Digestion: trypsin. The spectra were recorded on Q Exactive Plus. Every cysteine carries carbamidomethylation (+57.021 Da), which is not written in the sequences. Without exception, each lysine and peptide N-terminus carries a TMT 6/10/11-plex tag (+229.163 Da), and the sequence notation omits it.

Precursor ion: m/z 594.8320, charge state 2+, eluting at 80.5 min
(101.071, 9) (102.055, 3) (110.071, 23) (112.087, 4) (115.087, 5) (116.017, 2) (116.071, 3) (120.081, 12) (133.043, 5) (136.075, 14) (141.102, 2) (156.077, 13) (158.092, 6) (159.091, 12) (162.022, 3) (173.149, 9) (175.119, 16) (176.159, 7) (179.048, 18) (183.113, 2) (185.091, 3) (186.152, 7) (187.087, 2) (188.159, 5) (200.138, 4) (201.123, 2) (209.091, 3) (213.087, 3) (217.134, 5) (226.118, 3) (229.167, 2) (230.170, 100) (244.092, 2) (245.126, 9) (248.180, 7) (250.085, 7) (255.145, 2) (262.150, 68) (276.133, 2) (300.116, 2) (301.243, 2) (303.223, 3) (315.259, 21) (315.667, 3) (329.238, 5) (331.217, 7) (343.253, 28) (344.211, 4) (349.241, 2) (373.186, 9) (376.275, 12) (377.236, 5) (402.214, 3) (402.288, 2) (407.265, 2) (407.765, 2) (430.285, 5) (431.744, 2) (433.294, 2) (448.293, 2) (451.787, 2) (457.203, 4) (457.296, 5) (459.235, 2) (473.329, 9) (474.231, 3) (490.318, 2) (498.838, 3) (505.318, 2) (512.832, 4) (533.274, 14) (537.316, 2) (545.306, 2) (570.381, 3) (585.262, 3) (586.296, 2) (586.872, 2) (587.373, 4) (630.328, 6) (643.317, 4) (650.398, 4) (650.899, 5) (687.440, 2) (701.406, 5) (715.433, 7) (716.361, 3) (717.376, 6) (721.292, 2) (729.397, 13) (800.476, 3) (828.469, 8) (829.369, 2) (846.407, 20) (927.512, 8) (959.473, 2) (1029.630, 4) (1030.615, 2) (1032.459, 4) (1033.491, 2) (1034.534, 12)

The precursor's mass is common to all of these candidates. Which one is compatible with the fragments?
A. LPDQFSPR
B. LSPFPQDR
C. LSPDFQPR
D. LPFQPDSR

Choose D, LPFQPDSR.

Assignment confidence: fairly confident
Assignments:
y1 +R	175.119
y2 +S	262.150
y4 +PD	474.231
y7 +PFQ	846.407
b1 +L	343.253
b3 +PF	587.373
b4 +Q	715.433
b6 +PD	927.512
y1-NH3	158.092
y2-NH3	245.126
y4-NH3	457.203
y5-NH3	585.262
a1	315.259
a4	687.440
int(PDS)	300.116
int(PFQ)	373.186
immonium Q	101.071
immonium R-NH3	112.087
immonium F	120.081
cleaved tag	230.170